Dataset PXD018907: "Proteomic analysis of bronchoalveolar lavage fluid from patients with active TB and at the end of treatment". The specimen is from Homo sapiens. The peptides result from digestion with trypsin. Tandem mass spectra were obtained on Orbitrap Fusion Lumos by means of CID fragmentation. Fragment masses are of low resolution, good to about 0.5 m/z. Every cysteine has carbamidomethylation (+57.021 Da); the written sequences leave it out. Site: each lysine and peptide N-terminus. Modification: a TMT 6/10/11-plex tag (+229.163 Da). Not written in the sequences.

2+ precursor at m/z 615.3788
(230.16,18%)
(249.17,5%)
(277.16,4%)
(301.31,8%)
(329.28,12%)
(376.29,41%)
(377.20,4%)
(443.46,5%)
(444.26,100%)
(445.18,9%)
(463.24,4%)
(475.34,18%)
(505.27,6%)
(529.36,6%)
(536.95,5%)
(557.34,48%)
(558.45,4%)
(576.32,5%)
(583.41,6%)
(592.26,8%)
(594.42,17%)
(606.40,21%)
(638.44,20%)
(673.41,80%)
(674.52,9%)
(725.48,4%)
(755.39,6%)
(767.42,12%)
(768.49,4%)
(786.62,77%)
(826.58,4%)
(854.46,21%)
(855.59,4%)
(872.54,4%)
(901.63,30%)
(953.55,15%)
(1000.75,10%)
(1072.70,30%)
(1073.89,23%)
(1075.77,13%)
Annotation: 301.31 = a1, 329.28 = b1, 376.29 = y1, 377.20 = y1 M+1, 444.26 = b2, 445.18 = b2 M+1, 505.27 = y2, 529.36 = a3, 557.34 = b3, 558.45 = b3 M+1, 576.32 = y3, 606.40 = precursor-H2O++, 673.41 = y4, 674.52 = y4 M+1, 725.48 = b5, 786.62 = y5, 826.58 = a6, 854.46 = b6, 855.59 = b6 M+1, 901.63 = y6
Sequence: VDLPAEK
Confidence in the match: 0.99
Modifications: only the fixed ones; Chemical formula: C50[13C]8H98N10[15N]2O16; Calculated monoisotopic mass: 1228.7433 Da; Precursor mass error: -0.2 ppm; Explained intensity: 69%; Backbone bonds with an ion: 6 of 6; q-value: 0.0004; Protein: IgGFc-binding protein (FCGBP, Q9Y6R7); Protein positions: 5318-5324; Observed mass: 1228.743 Da